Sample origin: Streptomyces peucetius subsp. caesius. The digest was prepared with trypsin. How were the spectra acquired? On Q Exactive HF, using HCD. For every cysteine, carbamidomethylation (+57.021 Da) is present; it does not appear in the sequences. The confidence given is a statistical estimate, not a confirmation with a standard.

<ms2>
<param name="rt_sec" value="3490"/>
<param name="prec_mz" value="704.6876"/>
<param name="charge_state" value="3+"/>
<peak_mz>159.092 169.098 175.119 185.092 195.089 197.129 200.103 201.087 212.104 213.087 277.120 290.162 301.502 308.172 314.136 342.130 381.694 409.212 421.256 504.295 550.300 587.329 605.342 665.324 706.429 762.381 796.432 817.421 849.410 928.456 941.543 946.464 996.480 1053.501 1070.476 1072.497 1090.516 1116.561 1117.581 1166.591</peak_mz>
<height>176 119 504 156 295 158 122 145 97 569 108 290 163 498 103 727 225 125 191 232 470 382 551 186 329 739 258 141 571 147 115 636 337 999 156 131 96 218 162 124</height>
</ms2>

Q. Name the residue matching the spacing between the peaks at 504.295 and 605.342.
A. Measured gap 101.047 versus residue mass 101.048: a match to threonine (T).

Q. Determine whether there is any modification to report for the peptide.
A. No.

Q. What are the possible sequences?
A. HGLPVTPDEIGFSPDEFVR
Certainty: 0.99
Not ruled out: -

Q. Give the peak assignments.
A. 175.119 [y_1], 421.256 [y_3], 550.300 [y_4], 665.324 [y_5], 762.381 [y_6], 381.694 [y_6²⁺], 849.410 [y_7], 996.480 [y_8], 1053.501 [y_9], 1166.591 [y_10], 195.089 [b_2], 308.172 [b_3], 504.295 [b_5], 605.342 [b_6], 817.421 [b_8], 409.212 [b_8²⁺], 946.464 [b_9], 1116.561 [b_11], 290.162 [b_3-H2O], 587.329 [b_6-H2O], 928.456 [b_9-H2O], 185.092 [internal SP], 197.129 [internal PV], 213.087 [internal PD], 277.120 [internal EF], 314.136 [internal TPD], 342.130 [internal PDE]

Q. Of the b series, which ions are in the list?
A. b2, b3, b5, b6, b8, b9 and b11.

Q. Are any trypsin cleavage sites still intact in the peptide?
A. Count: 0.